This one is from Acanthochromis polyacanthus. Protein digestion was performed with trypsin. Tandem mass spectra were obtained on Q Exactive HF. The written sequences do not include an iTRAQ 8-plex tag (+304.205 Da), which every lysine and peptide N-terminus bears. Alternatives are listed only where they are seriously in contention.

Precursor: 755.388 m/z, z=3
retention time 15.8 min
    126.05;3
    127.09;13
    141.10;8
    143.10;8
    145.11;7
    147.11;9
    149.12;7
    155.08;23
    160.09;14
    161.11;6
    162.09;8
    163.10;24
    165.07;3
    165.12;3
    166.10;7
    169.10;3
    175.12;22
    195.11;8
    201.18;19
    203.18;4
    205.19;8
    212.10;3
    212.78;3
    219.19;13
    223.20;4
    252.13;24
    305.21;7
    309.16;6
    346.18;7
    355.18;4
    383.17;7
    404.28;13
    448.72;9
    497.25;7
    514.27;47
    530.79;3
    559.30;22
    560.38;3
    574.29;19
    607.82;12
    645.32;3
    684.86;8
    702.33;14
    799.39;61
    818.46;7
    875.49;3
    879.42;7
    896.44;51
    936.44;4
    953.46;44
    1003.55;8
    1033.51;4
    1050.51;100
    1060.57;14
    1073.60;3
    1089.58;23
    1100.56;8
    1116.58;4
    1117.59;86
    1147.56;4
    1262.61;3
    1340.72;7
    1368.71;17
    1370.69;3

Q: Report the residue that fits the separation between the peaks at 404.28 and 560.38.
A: The interval measures 156.10 and matches arginine (R), residue mass 156.10.

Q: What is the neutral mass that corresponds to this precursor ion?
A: (m/z − 1.00728) × 3 = 2263.142 Da.

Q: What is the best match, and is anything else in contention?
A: VREEGQGGPPGPPGMPAGNR
Confidence: 99%

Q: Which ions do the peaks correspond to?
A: [(127.09, "internal GP-CO"), (141.10, "internal PA-CO"), (155.08, "internal GP"), (169.10, "internal PA"), (175.12, "y1"), (195.11, "internal PP"), (212.10, "internal GGP"), (252.13, "internal GPP"), (305.21, "whole tag"), (309.16, "internal GGPP"), (346.18, "y3"), (383.17, "internal PPGM"), (404.28, "b1"), (448.72, "y9++"), (497.25, "y5-NH3"), (514.27, "y5"), (530.79, "b7++"), (559.30, "b8++"), (560.38, "b2"), (574.29, "y12++"), (607.82, "b9++"), (645.32, "y6"), (684.86, "b11++"), (702.33, "y7"), (799.39, "y8"), (818.46, "b4"), (875.49, "b5"), (879.42, "y9-NH3"), (896.44, "y9"), (936.44, "y10-NH3"), (953.46, "y10"), (1003.55, "b6"), (1050.51, "y11"), (1060.57, "b7"), (1100.56, "b8-NH3"), (1117.59, "b8"), (1147.56, "y12"), (1340.72, "a11"), (1368.71, "b11")]

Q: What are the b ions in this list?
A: b1, b2, b4, b5, b6, b7, b8, b9 and b11.